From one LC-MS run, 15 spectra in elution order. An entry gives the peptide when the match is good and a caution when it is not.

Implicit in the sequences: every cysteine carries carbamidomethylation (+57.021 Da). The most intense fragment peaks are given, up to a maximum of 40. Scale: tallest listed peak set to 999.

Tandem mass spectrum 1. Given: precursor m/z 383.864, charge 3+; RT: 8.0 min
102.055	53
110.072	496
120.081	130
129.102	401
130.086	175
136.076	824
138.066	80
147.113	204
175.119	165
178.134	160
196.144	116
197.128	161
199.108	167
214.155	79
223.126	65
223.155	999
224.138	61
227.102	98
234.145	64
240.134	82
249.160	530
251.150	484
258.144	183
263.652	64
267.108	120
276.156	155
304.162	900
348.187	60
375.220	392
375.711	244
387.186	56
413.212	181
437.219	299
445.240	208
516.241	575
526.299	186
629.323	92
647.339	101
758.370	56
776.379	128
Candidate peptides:
1. YIPENKEEK, high, 98%
Backbone bonds with an ion: 5 of 8 | Protein match: 60S ribosomal protein L8 (H312_03262, A0A059EX71)
What each peak is: E immonium at 102.055, y1-H2O at 129.102, y1-NH3 at 130.086, Y immonium at 136.076, y1 at 147.113, a2 at 249.160, y2-H2O at 258.144, y2 at 276.156, y3-H2O at 387.186, y7²⁺ at 437.219, y5-H2O at 629.323, y5 at 647.339, y6-H2O at 758.370, y6 at 776.379

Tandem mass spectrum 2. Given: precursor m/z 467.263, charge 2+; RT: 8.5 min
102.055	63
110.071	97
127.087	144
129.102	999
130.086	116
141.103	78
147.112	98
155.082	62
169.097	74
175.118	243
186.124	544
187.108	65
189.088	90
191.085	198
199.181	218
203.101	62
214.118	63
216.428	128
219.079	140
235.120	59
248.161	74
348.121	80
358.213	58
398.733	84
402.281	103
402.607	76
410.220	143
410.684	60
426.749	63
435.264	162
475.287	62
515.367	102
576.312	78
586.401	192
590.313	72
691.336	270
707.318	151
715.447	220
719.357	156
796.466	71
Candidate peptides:
1. M[+15.9949]AEAIVKR, fairly high, 90%
Backbone bonds with an ion: 5 of 7 | Protein match: 40S ribosomal protein S18 (H312_02434, A0A059EZM4)
What each peak is: E immonium at 102.055, b2-CH4SO at 155.082, y1 at 175.118, a2 at 191.085, b2 at 219.079, b3 at 348.121, y3 at 402.281, p-CH4SO²⁺ at 435.264, y4 at 515.367, y5 at 586.401, y6 at 715.447

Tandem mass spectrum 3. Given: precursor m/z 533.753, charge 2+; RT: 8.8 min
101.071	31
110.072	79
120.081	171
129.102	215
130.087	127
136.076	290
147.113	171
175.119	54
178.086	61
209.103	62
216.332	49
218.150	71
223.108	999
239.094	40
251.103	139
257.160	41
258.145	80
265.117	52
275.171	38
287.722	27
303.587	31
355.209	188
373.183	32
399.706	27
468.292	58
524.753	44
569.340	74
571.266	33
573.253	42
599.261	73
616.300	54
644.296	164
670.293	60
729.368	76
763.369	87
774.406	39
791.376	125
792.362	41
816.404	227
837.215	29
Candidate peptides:
1. SYSCTIHAK, high, 99%
Backbone bonds with an ion: 7 of 8 | Protein match: Core Histone H2A/H2B/H3 domain-containing protein (H312_03537, A0A059EVR0)
What each peak is: H immonium at 110.072, y1-H2O at 129.102, y1-NH3 at 130.087, Y immonium at 136.076, y1 at 147.113, int. HA at 209.103, y2 at 218.150, a2 at 223.108, b2 at 251.103, y3 at 355.209, y4 at 468.292, p-H2O²⁺ at 524.753, y5 at 569.340, y6 at 729.368, y7 at 816.404

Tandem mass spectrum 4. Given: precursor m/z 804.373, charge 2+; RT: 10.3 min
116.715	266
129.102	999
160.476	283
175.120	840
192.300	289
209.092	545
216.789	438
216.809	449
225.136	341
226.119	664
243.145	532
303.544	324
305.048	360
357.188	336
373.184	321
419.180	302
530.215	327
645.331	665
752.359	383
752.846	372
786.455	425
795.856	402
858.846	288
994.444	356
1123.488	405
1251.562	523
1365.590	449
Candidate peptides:
1. NKNQESFDQNVER, high, 98%
Backbone bonds with an ion: 6 of 12 | Protein match: 60S ribosomal protein L13 (H312_00485, A0A059F406)
What each peak is: y1 at 175.120, b2-H2O at 225.136, b2-NH3 at 226.119, b2 at 243.145, b3 at 357.188, y5 at 645.331, p-NH3²⁺ at 795.856, y8 at 994.444, y9 at 1123.488, y10 at 1251.562, y11 at 1365.590

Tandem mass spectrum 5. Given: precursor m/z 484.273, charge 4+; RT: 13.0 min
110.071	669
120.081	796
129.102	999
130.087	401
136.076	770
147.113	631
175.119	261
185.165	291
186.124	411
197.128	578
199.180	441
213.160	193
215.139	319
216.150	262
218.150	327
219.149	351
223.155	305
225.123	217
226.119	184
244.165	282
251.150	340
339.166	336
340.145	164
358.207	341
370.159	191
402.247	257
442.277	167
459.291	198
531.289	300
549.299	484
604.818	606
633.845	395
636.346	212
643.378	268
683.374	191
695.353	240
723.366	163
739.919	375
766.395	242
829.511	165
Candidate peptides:
1. ELNVLVTHEQKPSPSKK, fairly high, 90%
Backbone bonds with an ion: 6 of 16 | Protein match: 40S ribosomal protein S24 (H312_02605, A0A059EZ52)
What each peak is: H immonium at 110.071, y1-H2O at 129.102, y1-NH3 at 130.087, y1 at 147.113, a2 at 215.139, b2-H2O at 225.123, b3-H2O at 339.166, y4 at 459.291, y11²⁺ at 633.845, y6 at 643.378, y12²⁺ at 683.374, y13²⁺ at 739.919

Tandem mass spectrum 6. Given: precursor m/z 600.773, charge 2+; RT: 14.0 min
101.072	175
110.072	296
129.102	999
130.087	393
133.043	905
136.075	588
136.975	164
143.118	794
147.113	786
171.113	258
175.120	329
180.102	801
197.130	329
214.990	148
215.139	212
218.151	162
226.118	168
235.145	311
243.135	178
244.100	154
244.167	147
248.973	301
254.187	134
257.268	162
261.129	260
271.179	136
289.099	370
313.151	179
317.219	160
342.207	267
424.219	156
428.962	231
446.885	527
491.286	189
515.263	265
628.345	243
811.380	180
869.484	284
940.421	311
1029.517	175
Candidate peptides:
1. LM[+15.9949]ENLCYNK, medium, 75%
2. anything else, very low, 25%
What each peak is: y1-H2O at 129.102, y1-NH3 at 130.087, C(cam) immonium at 133.043, Y immonium at 136.075, y1 at 147.113, b2-CH4SO at 197.130, b2 at 261.129, y3 at 424.219, y6 at 811.380, y7 at 940.421

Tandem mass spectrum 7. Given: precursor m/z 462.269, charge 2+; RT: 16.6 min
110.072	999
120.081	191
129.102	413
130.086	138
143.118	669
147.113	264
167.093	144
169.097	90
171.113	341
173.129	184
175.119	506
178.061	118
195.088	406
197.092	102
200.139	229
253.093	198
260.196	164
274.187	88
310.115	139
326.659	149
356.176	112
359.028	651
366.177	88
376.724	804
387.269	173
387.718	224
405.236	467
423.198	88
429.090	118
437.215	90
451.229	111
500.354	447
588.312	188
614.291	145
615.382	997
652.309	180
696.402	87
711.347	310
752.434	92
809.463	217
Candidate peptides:
1. NIAHLDIK, low, 55%
2. anything else, low, 45%
What each peak is: H immonium at 110.072, y1-H2O at 129.102, y1-NH3 at 130.086, y1 at 147.113, a2 at 200.139, y2 at 260.196, y6 at 696.402

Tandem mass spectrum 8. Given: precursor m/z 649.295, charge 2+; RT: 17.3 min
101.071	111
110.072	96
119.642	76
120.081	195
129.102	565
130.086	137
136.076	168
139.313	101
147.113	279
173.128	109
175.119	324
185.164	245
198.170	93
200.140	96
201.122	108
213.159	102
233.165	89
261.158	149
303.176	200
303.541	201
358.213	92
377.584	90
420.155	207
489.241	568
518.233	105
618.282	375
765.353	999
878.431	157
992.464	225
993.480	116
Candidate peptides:
1. ASM[+15.9949]NLFEGEQR, high, 98%
Backbone bonds with an ion: 7 of 10 | Protein match: Uncharacterized protein (H312_01707, A0A059F1J7)
What each peak is: Q immonium at 101.071, F immonium at 120.081, y1 at 175.119, int. LF-CO at 233.165, int. LF at 261.158, y2 at 303.176, b4 at 420.155, y4 at 489.241, y5 at 618.282, y6 at 765.353, y7 at 878.431, y8 at 992.464

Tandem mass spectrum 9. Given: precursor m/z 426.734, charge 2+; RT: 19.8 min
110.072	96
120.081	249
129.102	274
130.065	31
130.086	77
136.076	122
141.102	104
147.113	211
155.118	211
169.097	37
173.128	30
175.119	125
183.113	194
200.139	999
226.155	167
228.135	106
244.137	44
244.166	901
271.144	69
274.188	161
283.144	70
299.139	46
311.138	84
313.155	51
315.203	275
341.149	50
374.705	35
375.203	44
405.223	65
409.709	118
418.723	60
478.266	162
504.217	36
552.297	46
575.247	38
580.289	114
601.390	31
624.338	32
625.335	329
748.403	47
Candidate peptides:
1. NIFYAPK, medium, 80%
2. anything else, very low, 20%
What each peak is: F immonium at 120.081, y1-H2O at 129.102, y1-NH3 at 130.086, Y immonium at 136.076, int. AP-CO at 141.102, y1 at 147.113, int. AP at 169.097, a2 at 200.139, y2-H2O at 226.155, b2 at 228.135, y2 at 244.166, int. FY-CO at 283.144, int. FY at 311.138, y3 at 315.203, b3 at 375.203, y4 at 478.266, y5 at 625.335

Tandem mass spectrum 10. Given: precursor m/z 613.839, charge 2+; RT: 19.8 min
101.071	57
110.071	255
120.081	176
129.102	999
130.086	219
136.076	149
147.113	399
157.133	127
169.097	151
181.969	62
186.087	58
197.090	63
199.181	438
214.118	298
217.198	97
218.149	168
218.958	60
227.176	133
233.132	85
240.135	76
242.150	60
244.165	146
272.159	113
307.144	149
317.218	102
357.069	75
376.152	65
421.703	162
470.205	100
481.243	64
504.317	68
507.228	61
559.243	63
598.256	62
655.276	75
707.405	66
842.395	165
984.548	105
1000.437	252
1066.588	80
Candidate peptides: unidentified

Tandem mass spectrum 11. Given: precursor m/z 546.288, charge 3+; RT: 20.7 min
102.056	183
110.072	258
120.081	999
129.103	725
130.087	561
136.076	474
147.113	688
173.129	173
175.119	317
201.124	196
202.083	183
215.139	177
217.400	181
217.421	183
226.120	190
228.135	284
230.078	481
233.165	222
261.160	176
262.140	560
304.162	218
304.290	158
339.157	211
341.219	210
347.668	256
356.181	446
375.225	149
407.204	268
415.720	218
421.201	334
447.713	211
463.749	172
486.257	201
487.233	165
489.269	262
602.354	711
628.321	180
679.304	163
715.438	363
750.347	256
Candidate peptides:
1. RKDNNM[+15.9949]FIINIDK, high, 98%
Backbone bonds with an ion: 7 of 12 | Protein match: Small ribosomal subunit protein uS2 (H312_01630, A0A059F1D3)
What each peak is: F immonium at 120.081, y1-H2O at 129.103, y1-NH3 at 130.087, y1 at 147.113, y2 at 262.140, int. IIN at 341.219, y3 at 375.225, y4 at 489.269, y5 at 602.354, b5 at 628.321, y6 at 715.438

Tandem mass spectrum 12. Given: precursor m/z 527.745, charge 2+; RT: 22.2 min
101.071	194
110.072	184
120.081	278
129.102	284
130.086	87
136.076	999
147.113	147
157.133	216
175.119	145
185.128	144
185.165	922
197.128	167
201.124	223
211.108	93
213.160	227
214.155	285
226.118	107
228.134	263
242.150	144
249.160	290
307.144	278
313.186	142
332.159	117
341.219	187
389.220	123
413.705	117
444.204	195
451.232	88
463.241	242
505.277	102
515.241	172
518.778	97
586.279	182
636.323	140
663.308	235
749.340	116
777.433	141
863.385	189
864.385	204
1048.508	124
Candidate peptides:
1. EVYPDFER, low, 55%
2. anything else, low, 45%
What each peak is: F immonium at 120.081, Y immonium at 136.076, y1 at 175.119, a2 at 201.124, b2-H2O at 211.108, y5²⁺ at 332.159, y3 at 451.232, y5 at 663.308

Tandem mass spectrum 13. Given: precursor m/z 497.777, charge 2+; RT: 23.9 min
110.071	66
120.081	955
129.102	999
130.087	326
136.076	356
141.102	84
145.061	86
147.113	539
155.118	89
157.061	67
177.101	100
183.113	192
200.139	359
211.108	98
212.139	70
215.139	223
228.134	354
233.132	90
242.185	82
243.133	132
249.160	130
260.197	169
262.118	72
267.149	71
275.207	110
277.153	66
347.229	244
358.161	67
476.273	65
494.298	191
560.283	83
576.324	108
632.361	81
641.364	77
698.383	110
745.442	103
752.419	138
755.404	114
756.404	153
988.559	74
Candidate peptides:
1. IEYLESIK, fairly high, 90%
Backbone bonds with an ion: 5 of 7
What each peak is: y1-H2O at 129.102, y1-NH3 at 130.087, Y immonium at 136.076, y1 at 147.113, a2 at 215.139, y2-H2O at 242.185, b2 at 243.133, y2 at 260.197, y3 at 347.229, y4 at 476.273, y6 at 752.419

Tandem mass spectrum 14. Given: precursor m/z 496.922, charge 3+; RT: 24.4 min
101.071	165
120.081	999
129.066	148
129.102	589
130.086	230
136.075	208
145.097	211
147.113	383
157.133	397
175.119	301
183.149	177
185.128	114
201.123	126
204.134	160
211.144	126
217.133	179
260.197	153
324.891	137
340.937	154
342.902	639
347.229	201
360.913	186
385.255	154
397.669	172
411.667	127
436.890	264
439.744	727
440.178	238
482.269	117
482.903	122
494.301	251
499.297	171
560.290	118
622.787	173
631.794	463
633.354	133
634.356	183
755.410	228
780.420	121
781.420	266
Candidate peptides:
1. KM[+15.9949]LGGGSSGGFFSLK, fairly high, 90%
Backbone bonds with an ion: 6 of 14 | Protein match: Uncharacterized protein (H312_02039, A0A059EWU5)
What each peak is: F immonium at 120.081, y1-H2O at 129.102, y1-NH3 at 130.086, y1 at 147.113, y2 at 260.197, y3 at 347.229, y4 at 494.301, b6 at 560.290, y7 at 755.410

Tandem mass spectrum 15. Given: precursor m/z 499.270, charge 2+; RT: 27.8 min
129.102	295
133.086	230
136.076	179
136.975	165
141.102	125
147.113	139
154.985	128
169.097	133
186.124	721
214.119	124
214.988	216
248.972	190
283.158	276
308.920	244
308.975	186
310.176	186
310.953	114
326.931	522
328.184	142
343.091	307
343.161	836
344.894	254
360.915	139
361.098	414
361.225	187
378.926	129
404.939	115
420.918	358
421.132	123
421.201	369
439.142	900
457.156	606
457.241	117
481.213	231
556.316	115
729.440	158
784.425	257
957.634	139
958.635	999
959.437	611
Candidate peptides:
1. NVVEVFYK, fairly high, 90%
Backbone bonds with an ion: 5 of 7 | Protein match: Mechanosensitive ion channel MscS domain-containing protein (H312_00329, A0A059F5Q6)
What each peak is: y1-H2O at 129.102, Y immonium at 136.076, y1 at 147.113, a2 at 186.124, b2 at 214.119, y2 at 310.176, y3 at 457.241, y4 at 556.316, y6 at 784.425

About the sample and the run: The sample derives from Anncaliia algerae. Spores germinated 2 h at 20 °C; polar tubes sonicated and purified by centrifugation; proteins extracted (total SDS/DTT, SDS, or sequential SDS then DTT), trypsin digested; nano-LC C18, Q Exactive HF-X, data-dependent acquisition, Mascot search. Sample details: material: purified polar tubes from germinated spores; extract: 2.5% SDS extract. Proteolytic enzyme: trypsin. Fragmentation technique: HCD.